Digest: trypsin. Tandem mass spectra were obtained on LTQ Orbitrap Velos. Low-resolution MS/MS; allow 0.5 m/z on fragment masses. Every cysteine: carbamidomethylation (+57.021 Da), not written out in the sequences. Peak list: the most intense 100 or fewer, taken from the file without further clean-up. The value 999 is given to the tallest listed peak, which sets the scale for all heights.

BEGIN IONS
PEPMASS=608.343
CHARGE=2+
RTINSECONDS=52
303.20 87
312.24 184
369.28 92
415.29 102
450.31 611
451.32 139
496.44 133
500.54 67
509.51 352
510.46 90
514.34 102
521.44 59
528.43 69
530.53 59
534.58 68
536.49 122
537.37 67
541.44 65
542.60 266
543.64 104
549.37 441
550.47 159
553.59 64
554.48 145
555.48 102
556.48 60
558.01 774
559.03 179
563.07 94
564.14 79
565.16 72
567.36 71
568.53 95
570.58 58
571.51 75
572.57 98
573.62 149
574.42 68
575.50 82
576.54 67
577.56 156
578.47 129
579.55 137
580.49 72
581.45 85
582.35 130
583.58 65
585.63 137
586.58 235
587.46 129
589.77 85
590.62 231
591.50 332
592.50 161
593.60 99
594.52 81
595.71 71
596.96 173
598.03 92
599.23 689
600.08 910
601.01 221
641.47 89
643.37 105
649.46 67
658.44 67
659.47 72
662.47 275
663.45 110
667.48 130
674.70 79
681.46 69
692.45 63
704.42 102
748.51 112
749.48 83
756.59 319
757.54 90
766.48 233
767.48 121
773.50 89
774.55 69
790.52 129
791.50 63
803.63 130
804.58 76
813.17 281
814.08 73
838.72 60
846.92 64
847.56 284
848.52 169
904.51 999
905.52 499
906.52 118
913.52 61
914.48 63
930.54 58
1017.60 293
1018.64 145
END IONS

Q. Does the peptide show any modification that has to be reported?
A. Nope.

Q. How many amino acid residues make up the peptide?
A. 11 residues in total.

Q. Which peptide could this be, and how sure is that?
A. TPIGGQLVFQR
Confidence: 0.99
Also possible: none

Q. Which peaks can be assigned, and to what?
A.
y2	303.20
b3	312.24
b4	369.28
y3	450.31
y3 M+1	451.32
y9++	509.51
y4	549.37
y4 M+1	550.47
y10++	558.01
parent-H2O++	599.23
b7-H2O	649.46
y5	662.47
y5 M+1	663.45
b7	667.48
b8-H2O	748.51
b8	766.48
b8 M+1	767.48
y6-NH3	773.50
y6	790.52
y6 M+1	791.50
y7	847.56
y7 M+1	848.52
y8	904.51
y8 M+1	905.52
b9	913.52
y9	1017.60
y9 M+1	1018.64

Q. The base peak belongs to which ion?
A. The identity of the m/z 904.51 peak is y8: the last 8 residues (GGQLVFQR), charge 1+.

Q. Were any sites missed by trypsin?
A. No missed cleavages.

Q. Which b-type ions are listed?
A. b3, b4, b7, b8 and b9.